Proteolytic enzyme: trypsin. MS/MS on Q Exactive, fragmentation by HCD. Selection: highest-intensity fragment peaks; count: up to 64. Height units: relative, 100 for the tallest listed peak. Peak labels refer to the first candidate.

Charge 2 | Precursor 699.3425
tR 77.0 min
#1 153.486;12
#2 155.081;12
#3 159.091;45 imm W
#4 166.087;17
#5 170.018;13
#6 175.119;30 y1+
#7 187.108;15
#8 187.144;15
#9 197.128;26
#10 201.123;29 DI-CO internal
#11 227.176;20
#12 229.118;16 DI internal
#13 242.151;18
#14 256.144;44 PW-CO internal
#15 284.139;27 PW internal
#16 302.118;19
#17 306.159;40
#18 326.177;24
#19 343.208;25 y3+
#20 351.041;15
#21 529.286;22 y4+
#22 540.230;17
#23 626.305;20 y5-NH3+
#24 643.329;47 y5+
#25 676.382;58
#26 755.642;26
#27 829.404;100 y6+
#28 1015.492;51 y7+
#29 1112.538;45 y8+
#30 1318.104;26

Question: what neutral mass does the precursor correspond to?
Taking the proton mass 1.00728 off the m/z and then multiplying by 2 gives 1396.670 Da.

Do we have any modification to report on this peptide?
No, none.

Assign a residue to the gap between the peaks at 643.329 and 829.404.
Peak-to-peak difference 186.075; matches tryptophan (W), residue mass 186.079.

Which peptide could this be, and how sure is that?
GDIPWWNWPAR (almost certain, 99%)

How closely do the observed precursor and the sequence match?
The theoretical m/z is 699.3411, which gives an error of +2.0 ppm.

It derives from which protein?
N-acetylated-alpha-linked acidic dipeptidase 2 (MMYC01_209260, A0A175VU13), residues 722 to 732.